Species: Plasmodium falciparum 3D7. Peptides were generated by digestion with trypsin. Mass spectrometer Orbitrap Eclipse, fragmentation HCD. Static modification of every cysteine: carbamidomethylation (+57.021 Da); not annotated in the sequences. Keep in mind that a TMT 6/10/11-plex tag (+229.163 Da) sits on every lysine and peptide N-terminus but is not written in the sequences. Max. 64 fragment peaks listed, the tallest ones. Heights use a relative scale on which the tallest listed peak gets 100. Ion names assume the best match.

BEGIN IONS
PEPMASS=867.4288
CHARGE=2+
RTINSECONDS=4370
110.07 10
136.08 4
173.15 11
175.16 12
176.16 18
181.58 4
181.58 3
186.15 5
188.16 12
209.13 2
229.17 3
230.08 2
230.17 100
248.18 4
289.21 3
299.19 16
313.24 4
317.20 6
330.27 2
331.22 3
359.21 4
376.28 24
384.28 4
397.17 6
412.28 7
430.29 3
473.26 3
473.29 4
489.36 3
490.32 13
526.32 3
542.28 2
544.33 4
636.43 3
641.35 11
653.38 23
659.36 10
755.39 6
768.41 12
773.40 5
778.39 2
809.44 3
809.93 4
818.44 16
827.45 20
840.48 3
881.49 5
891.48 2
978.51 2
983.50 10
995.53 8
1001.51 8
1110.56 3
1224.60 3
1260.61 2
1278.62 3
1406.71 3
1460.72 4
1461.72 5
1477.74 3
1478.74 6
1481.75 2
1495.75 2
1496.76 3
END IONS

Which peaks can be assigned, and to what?
136.08: imm(Y); 230.17: tag ion; 376.28: y1; 397.17: b1; 412.28: b2-H3PO4; 473.29: y2-NH3; 490.32: y2; 526.32: b3-H3PO4; 641.35: b4-H3PO4; 653.38: y3; 755.39: b5-H3PO4; 768.41: y4; 818.44: precursor-H3PO4++; 881.49: y5; 978.51: y6-NH3; 983.50: b7-H3PO4; 995.53: y6; 1110.56: y7; 1224.60: y8; 1260.61: b9-H3PO4

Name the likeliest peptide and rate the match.
S(+79.97)LNDNIDYNK
Confidence: very strong

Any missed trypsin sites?
There are none.

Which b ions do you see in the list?
b1.

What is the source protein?
Chorein N-terminal domain-containing protein (PF3D7_0522400, C0H4F8), residues 3102 to 3111.

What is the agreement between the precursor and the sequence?
m/z (calc) = 867.4292; error = -0.5 ppm.